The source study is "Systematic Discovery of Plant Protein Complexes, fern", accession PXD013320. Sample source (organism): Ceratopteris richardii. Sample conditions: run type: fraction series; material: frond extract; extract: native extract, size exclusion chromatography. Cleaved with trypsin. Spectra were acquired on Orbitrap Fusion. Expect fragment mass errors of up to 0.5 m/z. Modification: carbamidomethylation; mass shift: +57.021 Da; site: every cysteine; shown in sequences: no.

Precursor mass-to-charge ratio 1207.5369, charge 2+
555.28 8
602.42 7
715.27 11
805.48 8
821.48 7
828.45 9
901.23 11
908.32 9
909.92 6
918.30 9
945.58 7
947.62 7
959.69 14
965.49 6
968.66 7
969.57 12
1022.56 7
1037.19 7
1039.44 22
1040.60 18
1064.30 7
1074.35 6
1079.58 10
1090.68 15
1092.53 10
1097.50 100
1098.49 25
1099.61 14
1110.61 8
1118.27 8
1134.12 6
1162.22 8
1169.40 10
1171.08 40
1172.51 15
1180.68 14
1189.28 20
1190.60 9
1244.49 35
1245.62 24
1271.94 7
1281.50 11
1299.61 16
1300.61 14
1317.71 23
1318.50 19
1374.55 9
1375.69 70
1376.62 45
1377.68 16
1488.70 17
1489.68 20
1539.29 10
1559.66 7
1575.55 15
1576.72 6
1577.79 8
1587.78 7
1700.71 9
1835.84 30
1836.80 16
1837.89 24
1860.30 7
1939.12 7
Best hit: SFGGETPYSIMFGPDICGYSTK
Confidence in the match: 99%
Runners-up: n/a
Precursor mass error: -0.6 ppm | Intensity explained: 56% | Bonds covered: 11 of 21 | Order taken from the database: S1-F2, G3-T6, P7-Y8, P14-D15, G18-K22
Fragment annotation:
555.28: y5
715.27: y6
821.48: b8-H2O
828.45: y7
908.32: b9-H2O
918.30: y16^2+
1022.56: y9-H2O
1039.44: b10
1079.58: y10-H2O
1090.68: y20^2+
1097.50: y10
1098.49: y10 M+1
1244.49: y11
1245.62: y11 M+1
1299.61: b12-H2O
1300.61: b12-H2O M+1
1317.71: b12
1374.55: b13
1375.69: y12
1376.62: y12 M+1
1488.70: y13
1575.55: y14
1576.72: y14 M+1
1835.84: y16
1836.80: y16 M+1